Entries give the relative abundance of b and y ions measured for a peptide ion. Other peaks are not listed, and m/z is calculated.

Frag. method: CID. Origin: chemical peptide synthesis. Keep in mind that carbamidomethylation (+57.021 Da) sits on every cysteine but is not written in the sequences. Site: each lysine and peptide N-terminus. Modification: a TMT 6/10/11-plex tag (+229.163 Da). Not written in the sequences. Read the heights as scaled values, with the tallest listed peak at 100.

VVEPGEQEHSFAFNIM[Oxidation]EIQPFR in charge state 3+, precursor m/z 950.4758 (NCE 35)
329.2386 19 b1
419.2401 33 y3
428.3070 10 b2
468.7340 10 y7^2
547.2987 29 y4
557.3496 71 b3
617.8169 48 b9^2
654.4024 10 b4
655.8317 10 y10^2
660.3828 24 y5
661.3329 67 b10^2
691.3503 10 y11^2
711.4238 14 b5
734.8671 29 b11^2
764.8845 5 y12^2
770.3857 100 b12^2
789.4254 19 y6
808.4005 10 y13^2
840.4664 24 b6
843.9199 43 b13^2
876.9299 43 y14^2
900.9413 95 b14^2
936.4608 48 y7
957.4834 14 b15^2
968.5250 14 b7
1005.4805 14 y16^2
1031.0011 38 b16^2
1049.5448 19 y8
1070.0018 14 y17^2
1095.5223 29 b17^2
1097.5676 57 b8
1098.5126 29 y18^2
1147.0389 43 y19^2
1152.0645 52 b18^2
1163.5878 33 y9
1211.5603 10 y20^2
1216.0938 76 b19^2
1234.6266 10 b9
1261.0945 33 y21^2
1310.6561 62 y10
1338.1543 33 b21^2
1381.6932 38 y11
1528.7617 14 y12
1615.7937 24 y13
1752.8527 10 y14

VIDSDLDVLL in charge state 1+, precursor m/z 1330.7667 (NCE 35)
442.3227 3 b2
557.3496 23 b3
644.3817 2 b4
759.4086 33 b5
872.4927 14 b6
889.4513 1 y8
987.5196 95 b7
1086.5880 97 b8
1199.6721 100 b9

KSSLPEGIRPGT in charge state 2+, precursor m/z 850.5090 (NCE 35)
274.1397 1 y3
413.7245 3 y8^2
430.2408 4 y4
543.3250 3 y5
550.8394 7 b6^2
557.2986 1 y11^2
579.3502 14 b7^2
587.4281 21 b1
600.3464 58 y6
635.8922 12 b8^2
674.4601 7 b2
713.9427 100 b9^2
729.3890 2 y7
761.4922 13 b3
762.4691 9 b10^2
790.9799 16 b11^2
826.4418 34 y8
874.5762 31 b4
939.5258 5 y9
971.6290 1 b5
1026.5579 10 y10
1100.6716 60 b6
1113.5898 32 y11
1157.6930 6 b7
1270.7771 11 b8

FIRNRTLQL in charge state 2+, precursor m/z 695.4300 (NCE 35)
377.2386 3 b1
450.7723 2 y7^2
458.7876 3 b5^2
490.3227 3 b2
565.8535 3 b7^2
629.8827 19 b8^2
630.3933 100 y5
646.4238 5 b3
744.4363 5 y6
760.4667 2 b4